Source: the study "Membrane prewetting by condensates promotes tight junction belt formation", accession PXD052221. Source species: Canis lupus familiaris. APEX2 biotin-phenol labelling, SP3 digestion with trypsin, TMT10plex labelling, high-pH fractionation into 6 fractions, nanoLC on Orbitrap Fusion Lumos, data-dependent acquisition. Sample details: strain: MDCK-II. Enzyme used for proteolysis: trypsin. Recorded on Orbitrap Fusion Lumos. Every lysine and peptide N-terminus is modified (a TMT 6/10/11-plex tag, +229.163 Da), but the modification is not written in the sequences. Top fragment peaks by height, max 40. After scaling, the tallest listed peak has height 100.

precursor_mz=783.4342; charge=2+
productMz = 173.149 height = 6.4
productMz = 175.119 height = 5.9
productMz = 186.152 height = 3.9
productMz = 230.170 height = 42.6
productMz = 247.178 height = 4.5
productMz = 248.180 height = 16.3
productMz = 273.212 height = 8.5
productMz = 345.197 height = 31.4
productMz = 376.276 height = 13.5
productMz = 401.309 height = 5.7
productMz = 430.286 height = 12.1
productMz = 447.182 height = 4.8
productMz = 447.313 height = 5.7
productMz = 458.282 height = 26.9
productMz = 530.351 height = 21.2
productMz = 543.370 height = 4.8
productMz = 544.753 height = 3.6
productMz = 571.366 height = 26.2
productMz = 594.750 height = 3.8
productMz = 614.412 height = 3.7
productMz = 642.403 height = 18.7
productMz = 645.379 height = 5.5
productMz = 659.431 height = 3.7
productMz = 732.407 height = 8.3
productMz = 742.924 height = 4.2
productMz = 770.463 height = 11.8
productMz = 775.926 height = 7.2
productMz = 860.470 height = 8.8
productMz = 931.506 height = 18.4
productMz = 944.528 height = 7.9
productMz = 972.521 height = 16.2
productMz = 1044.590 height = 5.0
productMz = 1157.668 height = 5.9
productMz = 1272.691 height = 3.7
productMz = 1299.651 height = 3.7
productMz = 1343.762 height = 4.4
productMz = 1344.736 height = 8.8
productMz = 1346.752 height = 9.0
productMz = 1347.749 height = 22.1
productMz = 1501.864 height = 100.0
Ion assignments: 376.28 [y1], 447.31 [y2], 345.20 [b1], 458.28 [b2], 571.37 [b3], 642.40 [b4], 770.46 [b5], 972.52 [b7], 530.35 [y3-CH4SO], 645.38 [y4-CH4SO], 732.41 [y5-CH4SO], 860.47 [y6-CH4SO], 931.51 [y7-CH4SO], 1044.59 [y8-CH4SO], 1157.67 [y9-CH4SO], 430.29 [a2], 543.37 [a3], 614.41 [a4], 944.53 [a7], 230.17 [tag ion]
Matches:
* DLLAQSDM[Oxidation]AK - very high, 99%
Modified residues: oxidation on M8
Precursor mass error: +0.1 ppm
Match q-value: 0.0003
Protein match: Nuclear pore complex protein Nup98-Nup96 (CHRNA10, A0A8C0THN7)
Location: 1740-1749
Organism: Canis lupus
Residues the ladder does not order: S6-D7